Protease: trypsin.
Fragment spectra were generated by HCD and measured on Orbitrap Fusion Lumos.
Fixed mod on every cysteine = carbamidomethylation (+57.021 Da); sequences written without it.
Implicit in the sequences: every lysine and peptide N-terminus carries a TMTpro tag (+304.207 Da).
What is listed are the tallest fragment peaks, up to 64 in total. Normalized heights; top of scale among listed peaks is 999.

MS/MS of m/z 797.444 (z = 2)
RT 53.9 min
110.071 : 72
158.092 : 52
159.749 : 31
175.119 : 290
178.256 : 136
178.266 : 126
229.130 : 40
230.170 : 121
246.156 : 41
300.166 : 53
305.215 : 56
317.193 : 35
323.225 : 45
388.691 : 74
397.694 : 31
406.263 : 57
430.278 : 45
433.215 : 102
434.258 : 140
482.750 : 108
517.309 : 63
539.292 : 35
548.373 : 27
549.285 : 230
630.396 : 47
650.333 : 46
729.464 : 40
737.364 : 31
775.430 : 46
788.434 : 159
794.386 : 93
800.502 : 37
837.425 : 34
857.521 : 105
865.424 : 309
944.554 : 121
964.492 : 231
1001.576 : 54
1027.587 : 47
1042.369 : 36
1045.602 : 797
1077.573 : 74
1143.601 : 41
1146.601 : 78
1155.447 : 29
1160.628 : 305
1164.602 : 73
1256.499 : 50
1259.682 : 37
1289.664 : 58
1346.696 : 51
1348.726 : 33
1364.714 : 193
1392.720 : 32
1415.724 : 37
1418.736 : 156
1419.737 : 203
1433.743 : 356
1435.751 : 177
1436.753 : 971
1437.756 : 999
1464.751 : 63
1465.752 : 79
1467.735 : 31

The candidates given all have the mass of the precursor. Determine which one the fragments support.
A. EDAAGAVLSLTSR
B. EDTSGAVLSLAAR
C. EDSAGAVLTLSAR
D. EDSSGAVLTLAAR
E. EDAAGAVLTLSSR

B = EDTSGAVLSLAAR. Count the b and y ions that match: 6 for A, 22 for B, 8 for C, 11 for D and 6 for E.

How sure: 99%
Peak assignments: 158.09 y1-NH3 | 175.12 y1 | 229.13 y2-NH3 | 246.16 y2 | 300.17 y3-NH3 | 305.22 intact tag | 317.19 y3 | 406.26 a1 | 430.28 y4 | 434.26 b1 | 517.31 y5 | 549.29 b2 | 630.40 y6 | 650.33 b3 | 729.46 y7 | 737.36 b4 | 788.43 prec-H2O++ | 794.39 b5 | 800.50 y8 | 837.43 a6 | 857.52 y9 | 865.42 b6 | 944.55 y10 | 964.49 b7 | 1027.59 y11-H2O | 1045.60 y11 | 1077.57 b8 | 1143.60 y12-NH3 | 1146.60 b9-H2O | 1160.63 y12 | 1164.60 b9 | 1259.68 b10-H2O | 1348.73 b11